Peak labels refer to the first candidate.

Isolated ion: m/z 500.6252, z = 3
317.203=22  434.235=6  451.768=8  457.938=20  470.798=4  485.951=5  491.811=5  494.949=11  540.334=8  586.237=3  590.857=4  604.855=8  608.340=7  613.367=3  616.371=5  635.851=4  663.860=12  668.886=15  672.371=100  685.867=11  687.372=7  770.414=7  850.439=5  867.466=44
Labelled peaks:
| m/z | ion |
|---|---|
| 770.414 | y6 |
| 867.466 | y7 |
| 434.235 | y7++ |
| 317.203 | b3++ |
| 470.798 | b6++ |
| 613.367 | b8++ |
| 850.439 | y7-NH3 |
| 616.371 | b3-NH3 |
| 540.334 | b7-NH3++ |
| 604.855 | b8-NH3++ |
| 668.886 | b9-NH3++ |
| 494.949 | precursor-NH3+++ |
Top candidate: (tmtpro)-TARPPLREQQ (0.80)
Neutral mass: 1498.854 Da

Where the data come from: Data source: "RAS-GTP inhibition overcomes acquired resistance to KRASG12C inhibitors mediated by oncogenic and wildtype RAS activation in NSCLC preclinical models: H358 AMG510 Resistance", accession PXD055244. Taxonomy: Homo sapiens. Enzyme: trypsin. The instrument used was Q Exactive.